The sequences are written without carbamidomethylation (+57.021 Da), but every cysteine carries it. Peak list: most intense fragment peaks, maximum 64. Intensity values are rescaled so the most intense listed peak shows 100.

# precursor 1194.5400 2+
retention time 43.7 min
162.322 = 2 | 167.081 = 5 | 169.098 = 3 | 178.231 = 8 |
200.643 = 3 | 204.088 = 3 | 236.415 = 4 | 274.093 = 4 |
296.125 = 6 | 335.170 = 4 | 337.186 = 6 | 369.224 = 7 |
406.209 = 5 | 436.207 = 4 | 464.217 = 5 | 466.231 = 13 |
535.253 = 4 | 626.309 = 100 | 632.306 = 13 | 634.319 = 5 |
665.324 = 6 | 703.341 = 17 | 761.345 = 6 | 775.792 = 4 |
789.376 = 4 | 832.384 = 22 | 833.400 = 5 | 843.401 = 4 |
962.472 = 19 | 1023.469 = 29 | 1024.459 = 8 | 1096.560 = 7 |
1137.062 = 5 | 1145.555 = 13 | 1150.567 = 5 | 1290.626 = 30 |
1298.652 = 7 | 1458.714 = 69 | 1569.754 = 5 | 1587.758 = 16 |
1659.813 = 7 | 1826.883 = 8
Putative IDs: {"APES[Phospho]PPAAEPAPAVGPAGDPCPPR": "90%"}
PTMs: phosphorylation on S4 | Molecular formula: C100H155N28O36PS | Monoisotopic mass: 2387.0617 Da | Error: +1.6 ppm | Matched intensity: 75% | Cleavages seen: 9 of 23 | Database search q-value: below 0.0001 | Protein: Polymerase (RNA) II (DNA directed) polypeptide M (Polr2m, A0A3B2WBC6) | Taxon: Mus musculus | Neutral mass: 2387.065 Da
Assignments:
162.322 = 2 [?] | 167.081 = 5 [?] | 169.098 = 3 [b2+] | 178.231 = 8 [?] |
200.643 = 3 [?] | 204.088 = 3 [?] | 236.415 = 4 [?] | 274.093 = 4 [?] |
296.125 = 6 [?] | 335.170 = 4 [?] | 337.186 = 6 [internal-PPAA] | 369.224 = 7 [y3+] |
406.209 = 5 [?] | 436.207 = 4 [?] | 464.217 = 5 [b5-H3PO4+] | 466.231 = 13 [internal-PPAAE] |
535.253 = 4 [?] | 626.309 = 100 [y5+] | 632.306 = 13 [b7-H3PO4+] | 634.319 = 5 [?] |
665.324 = 6 [?] | 703.341 = 17 [b8-H3PO4+] | 761.345 = 6 [?] | 775.792 = 4 [?] |
789.376 = 4 [?] | 832.384 = 22 [b9-H3PO4+] | 833.400 = 5 [?] | 843.401 = 4 [?] |
962.472 = 19 [y20++] | 1023.469 = 29 [y10+] | 1024.459 = 8 [?] | 1096.560 = 7 [?] |
1137.062 = 5 [?] | 1145.555 = 13 [prec-H3PO4++] | 1150.567 = 5 [?] | 1290.626 = 30 [y13+] |
1298.652 = 7 [?] | 1458.714 = 69 [y15+] | 1569.754 = 5 [y16-H2O+] | 1587.758 = 16 [y16+] |
1659.813 = 7 [?] | 1826.883 = 8 [y19+]

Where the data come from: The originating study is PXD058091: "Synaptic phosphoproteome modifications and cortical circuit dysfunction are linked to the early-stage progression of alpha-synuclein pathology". The sample comes from Mus musculus. Sample conditions: strain: C57; material: sensorimotor cortex homogenate; treatment: monomeric alpha-synuclein (control); time: 3 months post-injection; extract: phosphopeptide enrichment (PolyMAC). Protein digestion was performed with trypsin. Fragment spectra were generated by HCD and measured on Orbitrap Fusion Lumos.